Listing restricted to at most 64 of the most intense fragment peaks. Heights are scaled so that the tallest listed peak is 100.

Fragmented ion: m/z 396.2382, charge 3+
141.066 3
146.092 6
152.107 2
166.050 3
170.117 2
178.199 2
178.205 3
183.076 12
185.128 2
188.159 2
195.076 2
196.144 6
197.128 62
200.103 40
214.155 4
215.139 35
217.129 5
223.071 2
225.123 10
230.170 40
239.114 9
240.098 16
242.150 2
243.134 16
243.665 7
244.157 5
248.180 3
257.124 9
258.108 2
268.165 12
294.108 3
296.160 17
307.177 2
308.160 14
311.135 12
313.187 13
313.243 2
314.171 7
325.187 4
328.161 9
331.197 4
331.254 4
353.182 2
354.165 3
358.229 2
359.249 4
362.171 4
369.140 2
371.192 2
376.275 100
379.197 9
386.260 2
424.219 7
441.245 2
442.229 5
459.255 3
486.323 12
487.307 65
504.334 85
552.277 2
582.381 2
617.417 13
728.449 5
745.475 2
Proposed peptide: ELAQQIQK(tmt) (prob. 99%)
PTMs: a TMT 6/10/11-plex tag on K8
Molecular formula: C49[13C]4H92N13[15N]O16
Calculated mass: 1185.6920 Da
Share of listed intensity explained: 68%
Residues the ladder does not order: E1-L2
Peak annotations:
141.066 3 ?
146.092 6 ?
152.107 2 ?
166.050 3 ?
170.117 2 ?
178.199 2 ?
178.205 3 ?
183.076 12 ?
185.128 2 internal-LA
188.159 2 ?
195.076 2 ?
196.144 6 ?
197.128 62 ?
200.103 40 internal-AQ
214.155 4 internal-QI-CO
215.139 35 a2+
217.129 5 ?
223.071 2 ?
225.123 10 b2-H2O+
230.170 40 tag ion
239.114 9 ?
240.098 16 ?
242.150 2 internal-QI
243.134 16 b2+
243.665 7 ?
244.157 5 y2-NH3++
248.180 3 ?
257.124 9 internal-QQ
258.108 2 ?
268.165 12 ?
294.108 3 ?
296.160 17 b3-H2O+
307.177 2 ?
308.160 14 ?
311.135 12 ?
313.187 13 internal-LAQ
313.243 2 ?
314.171 7 b3+
325.187 4 ?
328.161 9 internal-AQQ
331.197 4 ?
331.254 4 ?
353.182 2 ?
354.165 3 ?
358.229 2 ?
359.249 4 y1-NH3+
362.171 4 ?
369.140 2 ?
371.192 2 ?
376.275 100 y1+
379.197 9 ?
386.260 2 ?
424.219 7 b4-H2O+
441.245 2 internal-LAQQ
442.229 5 b4+
459.255 3 ?
486.323 12 y2-H2O+
487.307 65 y2-NH3+
504.334 85 y2+
552.277 2 b5-H2O+
582.381 2 ?
617.417 13 y3+
728.449 5 y4-NH3+
745.475 2 y4+

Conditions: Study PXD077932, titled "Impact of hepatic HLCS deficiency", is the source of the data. Derived from Mus musculus. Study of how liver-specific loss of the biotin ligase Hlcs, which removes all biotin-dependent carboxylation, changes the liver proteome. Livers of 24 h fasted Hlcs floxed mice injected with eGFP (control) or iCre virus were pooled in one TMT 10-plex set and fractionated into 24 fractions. Experimental condition: run type: fraction series; material: liver; genotype: Hlcs floxed; time: 24 h fasted; tmt mix: eGFP-injected control and iCre-injected Hlcs liver knockout; fraction: 24. Protein digestion was performed with trypsin. Measured on Orbitrap Fusion Lumos (HCD).